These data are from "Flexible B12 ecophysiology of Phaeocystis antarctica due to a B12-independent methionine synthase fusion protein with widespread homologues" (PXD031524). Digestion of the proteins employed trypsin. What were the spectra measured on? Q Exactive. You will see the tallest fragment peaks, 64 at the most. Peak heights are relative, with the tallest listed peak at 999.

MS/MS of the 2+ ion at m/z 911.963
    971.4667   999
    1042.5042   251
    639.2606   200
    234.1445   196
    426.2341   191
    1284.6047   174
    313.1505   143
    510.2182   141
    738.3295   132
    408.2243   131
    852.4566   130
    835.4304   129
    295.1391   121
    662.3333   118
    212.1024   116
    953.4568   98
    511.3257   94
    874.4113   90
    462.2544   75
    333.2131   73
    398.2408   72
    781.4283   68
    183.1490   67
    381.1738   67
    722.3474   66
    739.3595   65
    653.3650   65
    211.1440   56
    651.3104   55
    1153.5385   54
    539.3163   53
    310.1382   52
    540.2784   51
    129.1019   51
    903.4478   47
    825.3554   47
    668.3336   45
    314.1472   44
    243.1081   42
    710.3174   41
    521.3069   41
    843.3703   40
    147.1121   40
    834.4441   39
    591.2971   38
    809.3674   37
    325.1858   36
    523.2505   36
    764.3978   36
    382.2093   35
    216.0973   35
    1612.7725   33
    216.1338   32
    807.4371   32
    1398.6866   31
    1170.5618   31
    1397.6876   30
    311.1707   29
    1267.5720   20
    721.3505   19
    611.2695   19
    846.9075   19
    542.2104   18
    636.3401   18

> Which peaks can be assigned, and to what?
y1 +K: 147.1121
y2 +S: 234.1445
y3 +V: 333.2131
y4 +E: 462.2544
y5 +E: 591.2971
y6 +A: 662.3333
y8 +PD: 874.4113
y9 +P: 971.4667
y10 +A: 1042.5042
y11 +Q: 1170.5618
y12 +N: 1284.6047
y13 +L: 1397.6876
y15 +NT: 1612.7725
b2 +LP: 211.1440
b3 +N: 325.1858
b4 +T: 426.2341
b5 +L: 539.3163
b6 +N: 653.3650
b8 +QA: 852.4566
y1-H2O: 129.1019
y2-H2O: 216.1338
y9-H2O: 953.4568
y11-NH3: 1153.5385
y12-NH3: 1267.5720
y16-NH3++: 846.9075
b4-H2O: 408.2243
b5-H2O: 521.3069
b6-NH3: 636.3401
b7-NH3: 764.3978
b8-H2O: 834.4441
b8-NH3: 835.4304
a2: 183.1490
a4: 398.2408
a5: 511.3257
parent-NH3++: 903.4478
internal PN: 212.1024
internal NT: 216.0973
internal NQ: 243.1081
internal PNT-H2O: 295.1391
internal PPD: 310.1382
internal PNT: 313.1505
internal NQA: 314.1472
internal APPD: 381.1738
internal PPDAE: 510.2182
internal PNTLN: 540.2784
internal PDAEE: 542.2104
internal PPDAEE: 639.2606
internal PNTLNQ: 668.3336
y13 isotope: 1398.6866

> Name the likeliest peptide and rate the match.
LPNTLNQAPPDAEEVSK
Probability: 99%

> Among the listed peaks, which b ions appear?
b2, b3, b4, b5, b6 and b8.